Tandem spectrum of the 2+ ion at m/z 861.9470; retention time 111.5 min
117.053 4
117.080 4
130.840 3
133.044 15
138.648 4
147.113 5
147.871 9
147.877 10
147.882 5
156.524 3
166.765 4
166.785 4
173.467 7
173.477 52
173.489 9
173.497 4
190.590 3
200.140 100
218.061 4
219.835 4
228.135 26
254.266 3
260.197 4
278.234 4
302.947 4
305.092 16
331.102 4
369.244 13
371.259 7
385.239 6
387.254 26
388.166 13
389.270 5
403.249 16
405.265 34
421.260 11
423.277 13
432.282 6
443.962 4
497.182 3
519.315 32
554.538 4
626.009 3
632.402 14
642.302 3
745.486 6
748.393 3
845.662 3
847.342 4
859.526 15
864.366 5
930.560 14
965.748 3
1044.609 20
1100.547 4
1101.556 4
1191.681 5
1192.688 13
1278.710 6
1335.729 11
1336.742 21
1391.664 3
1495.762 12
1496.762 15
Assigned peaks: y1 +K = 147.113; y2 +L = 260.197; y4 +TA = 432.282; y5 +S = 519.315; y6 +I = 632.402; y7 +L = 745.486; y8 +N = 859.526; y9 +A = 930.560; y10 +N = 1044.609; y11 +F = 1191.681; y12 +S = 1278.710; y13 +G = 1335.729; y14 +C[+57.0215] = 1495.762; b2 +[+57.0215]-GL = 228.135; b3 +C[+57.0215] = 388.166; b8 = 864.366; y8-H2O²⁺ = 421.260; b8-NH3 = 847.342; a2 = 200.140; internal-C[+57.0215]G = 218.061; internal-C[+57.0215]GS = 305.092; imm C(cam) = 133.044; y14+i = 1496.762
Top candidate: [+57.0215]-GLC[+57.0215]GSFNANLISTALK [65%]; something unlisted [35%]
Precursor neutral mass: 1721.879 Da

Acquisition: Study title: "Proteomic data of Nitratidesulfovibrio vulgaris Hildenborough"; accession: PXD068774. Material from Nitratidesulfovibrio vulgaris str. Hildenborough was analysed. Sample conditions: strain: Hildenborough DSM 644; material: whole cell pellet; treatment: no sulfamethoxazole; dose: 0 µM; medium: hydrogen, acetate, sulfate; time: day 31, late stationary phase; extract: tryptic digest of crude extract. Cleavage enzyme: trypsin. Acquired on Orbitrap Fusion with HCD.